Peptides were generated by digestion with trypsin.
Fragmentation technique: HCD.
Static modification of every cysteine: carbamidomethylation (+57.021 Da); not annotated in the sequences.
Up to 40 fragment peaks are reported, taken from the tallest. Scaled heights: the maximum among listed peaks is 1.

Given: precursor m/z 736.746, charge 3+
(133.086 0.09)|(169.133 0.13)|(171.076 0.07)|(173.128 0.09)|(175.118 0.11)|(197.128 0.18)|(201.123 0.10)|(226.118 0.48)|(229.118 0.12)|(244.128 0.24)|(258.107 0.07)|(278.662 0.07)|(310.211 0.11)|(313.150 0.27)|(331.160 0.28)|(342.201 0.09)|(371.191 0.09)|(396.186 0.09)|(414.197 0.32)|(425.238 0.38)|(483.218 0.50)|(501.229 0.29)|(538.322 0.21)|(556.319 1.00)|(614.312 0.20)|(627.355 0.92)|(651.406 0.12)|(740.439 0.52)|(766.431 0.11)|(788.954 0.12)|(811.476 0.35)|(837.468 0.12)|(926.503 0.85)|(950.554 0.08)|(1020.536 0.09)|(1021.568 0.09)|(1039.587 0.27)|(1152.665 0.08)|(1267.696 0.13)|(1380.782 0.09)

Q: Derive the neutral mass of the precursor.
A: Subtract 1.00728 from the m/z and multiply the result by 3: 2207.216 Da.

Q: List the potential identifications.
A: [+43.0058]-SISTSLPVLDLIDAIAPNAVR, 99%

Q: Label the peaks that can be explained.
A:
169.133  internal PV-CO
173.128  internal IS-CO
175.118  y1
197.128  internal PV
201.123  internal IS
226.118  b2-H2O
229.118  internal LD
244.128  b2
278.662  y5++
310.211  internal LPV
313.150  b3-H2O
331.160  b3
342.201  internal LDL
371.191  internal DAIA
414.197  b4-H2O
425.238  internal PVLD
501.229  b5-H2O
538.322  internal PVLDL
556.319  y5
614.312  b6-H2O
627.355  y6
651.406  internal PVLDLI
740.439  y7
788.954  y15++
811.476  y8
926.503  y9
1021.568  y10-H2O
1039.587  y10
1152.665  y11
1267.696  y12
1380.782  y13

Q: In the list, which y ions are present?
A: y1, y5, y6, y7, y8, y9, y10, y11, y12, y13 and y15.

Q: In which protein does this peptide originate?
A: Plastin-1 (PLS1, Q14651), residues 546 to 566.

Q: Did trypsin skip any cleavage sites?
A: Zero missed sites.

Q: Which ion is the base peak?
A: The peak at m/z 556.319 belongs to y5, i.e. the last 5 residues (PNAVR), charge 1+.